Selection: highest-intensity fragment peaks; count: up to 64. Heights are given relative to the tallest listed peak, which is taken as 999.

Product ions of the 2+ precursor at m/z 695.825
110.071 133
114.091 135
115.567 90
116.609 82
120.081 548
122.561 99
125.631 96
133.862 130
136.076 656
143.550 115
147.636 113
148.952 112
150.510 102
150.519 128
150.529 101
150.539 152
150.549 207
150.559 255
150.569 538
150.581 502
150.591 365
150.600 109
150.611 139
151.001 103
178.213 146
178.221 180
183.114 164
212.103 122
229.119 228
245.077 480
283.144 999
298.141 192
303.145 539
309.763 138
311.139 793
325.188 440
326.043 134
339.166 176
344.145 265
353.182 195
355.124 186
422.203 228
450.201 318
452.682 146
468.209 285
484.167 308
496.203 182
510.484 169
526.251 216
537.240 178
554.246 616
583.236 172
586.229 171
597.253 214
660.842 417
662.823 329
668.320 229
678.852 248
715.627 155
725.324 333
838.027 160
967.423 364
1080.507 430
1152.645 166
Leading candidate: FYLNQSTAYHF, 99%
Modified residues: none
Molecular formula: C67H87N15O18
Calculated mass: 1389.6354 Da
Intensity explained: 30%
Cleavages seen: 5 of 10
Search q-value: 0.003
Protein match: Clustered mitochondria protein homolog (CLUH, O75153)
Location: 258-268
Measured neutral mass: 1389.635 Da
Stretches of unproven order: F1-Y2, N4-Q5, S6-T7, A8-Y9, H10-F11
Peak annotations: 110.071 [immonium H]; 120.081 [immonium F]; 136.076 [immonium Y]; 283.144 [a2+]; 303.145 [y2+]; 311.139 [b2+]; 537.240 [y4+]; 725.324 [y6+]; 967.423 [y8+]; 1080.507 [y9+]

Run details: The sample material stems from Homo sapiens. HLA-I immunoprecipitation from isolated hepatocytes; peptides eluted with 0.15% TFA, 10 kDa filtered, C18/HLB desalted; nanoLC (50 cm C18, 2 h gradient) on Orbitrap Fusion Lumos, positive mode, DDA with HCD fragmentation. The sample: extract: HLA-I bound peptides (immunoprecipitation). Enzyme: none (no digestion step). Fragmentation by HCD; spectra measured on Orbitrap Fusion Lumos.